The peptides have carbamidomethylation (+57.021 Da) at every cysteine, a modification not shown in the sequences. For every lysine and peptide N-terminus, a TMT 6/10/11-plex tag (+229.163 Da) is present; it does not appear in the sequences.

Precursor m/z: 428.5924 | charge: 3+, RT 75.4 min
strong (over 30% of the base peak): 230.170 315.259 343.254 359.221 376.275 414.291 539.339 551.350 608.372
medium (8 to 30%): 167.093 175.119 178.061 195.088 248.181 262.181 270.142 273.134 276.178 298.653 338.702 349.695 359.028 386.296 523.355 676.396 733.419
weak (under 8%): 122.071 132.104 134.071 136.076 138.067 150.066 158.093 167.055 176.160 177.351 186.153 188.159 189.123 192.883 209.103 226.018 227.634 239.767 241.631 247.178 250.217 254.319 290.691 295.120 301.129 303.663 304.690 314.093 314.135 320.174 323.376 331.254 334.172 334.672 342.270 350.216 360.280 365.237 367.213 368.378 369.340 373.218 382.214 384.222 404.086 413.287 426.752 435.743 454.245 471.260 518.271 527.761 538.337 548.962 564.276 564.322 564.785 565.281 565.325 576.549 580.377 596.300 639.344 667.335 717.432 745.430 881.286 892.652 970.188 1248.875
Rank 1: IAHGHYK (99%)
Mods: only the fixed ones
Formula: C54[13C]8H96N14[15N]2O13
Precursor error: +0.1 ppm
Explained intensity: 69%
Backbone bonds with an ion: 6 of 6
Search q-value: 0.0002
From protein: C4b-binding protein alpha chain (C4BPA, P04003)
Position in protein: 432-438
Precursor neutral mass: 1282.755 Da
Assignments: 539.339 (y2), 414.291 (b2), 230.170 (whole tag), 376.275 (y1), 343.254 (b1), 551.350 (b3), 608.372 (b4), 315.259 (a1), 167.093 (int. HG-CO), 195.088 (int. HG), 523.355 (a3), 338.702 (y3²⁺), 386.296 (a2), 733.419 (y4), 276.178 (b3²⁺), 676.396 (y3), 273.134 (int. HY-CO), 580.377 (a4), 136.076 (imm. Y), 209.103 (int. AH), 435.743 (y5²⁺), 373.218 (b5²⁺), 301.129 (int. HY), 367.213 (y4²⁺), 471.260 (y6²⁺), 745.430 (b5), 304.690 (b4²⁺), 717.432 (a5)

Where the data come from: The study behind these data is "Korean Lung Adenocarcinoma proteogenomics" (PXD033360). The sample derives from Homo sapiens. Experimental condition: material: lung tissue; clinical group: never-smoker lung adenocarcinoma without EGFR or ALK alteration; extract: tryptic peptides, high-pH reversed-phase fraction, global proteome; fraction: 13. The digesting enzyme was trypsin. Fragmentation: HCD; instrument: Q Exactive.